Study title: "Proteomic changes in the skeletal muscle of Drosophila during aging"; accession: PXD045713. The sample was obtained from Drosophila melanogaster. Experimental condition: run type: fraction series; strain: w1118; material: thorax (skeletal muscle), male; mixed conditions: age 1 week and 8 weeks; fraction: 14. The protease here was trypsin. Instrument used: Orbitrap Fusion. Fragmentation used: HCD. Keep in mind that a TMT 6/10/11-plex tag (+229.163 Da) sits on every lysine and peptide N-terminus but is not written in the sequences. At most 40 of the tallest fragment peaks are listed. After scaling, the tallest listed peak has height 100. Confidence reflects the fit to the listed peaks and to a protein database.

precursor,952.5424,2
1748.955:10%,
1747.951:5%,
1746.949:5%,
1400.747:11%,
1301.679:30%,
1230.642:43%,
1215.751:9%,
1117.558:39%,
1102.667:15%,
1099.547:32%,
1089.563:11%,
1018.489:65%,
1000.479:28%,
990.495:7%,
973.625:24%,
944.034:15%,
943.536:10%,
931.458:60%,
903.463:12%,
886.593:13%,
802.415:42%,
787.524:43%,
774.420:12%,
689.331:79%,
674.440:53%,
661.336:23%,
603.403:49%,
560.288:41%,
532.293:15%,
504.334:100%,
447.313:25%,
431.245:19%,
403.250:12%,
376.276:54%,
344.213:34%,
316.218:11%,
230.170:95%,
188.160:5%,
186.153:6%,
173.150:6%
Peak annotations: y(1) at 376.276, y(2) at 447.313, y(3) at 504.334, y(4) at 603.403, y(5) at 674.440, y(6) at 787.524, y(7) at 886.593, y(8) at 973.625, y(9) at 1102.667, y(10) at 1215.751, b(1) at 344.213, b(2) at 431.245, b(3) at 560.288, b(4) at 689.331, b(5) at 802.415, b(6) at 931.458, b(7) at 1018.489, b(8) at 1117.558, b(9) at 1230.642, b(10) at 1301.679, b(11) at 1400.747, b(7)-H2O at 1000.479, b(8)-H2O at 1099.547, a(1) at 316.218, a(2) at 403.250, a(3) at 532.293, a(4) at 661.336, a(5) at 774.420, a(6) at 903.463, a(7) at 990.495, a(8) at 1089.563, precursor-H2O(2+) at 943.536, precursor-NH3(2+) at 944.034, cleaved tag at 230.170
Peptide candidates:
1. NSEELESVLAVGAK, confident
Modifications: only the fixed ones; Molecular formula: C77[13C]8H144N18[15N]2O28; Precursor error: +1.8 ppm; Share of listed intensity explained: 97%; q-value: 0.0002; Taxon: Drosophila melanogaster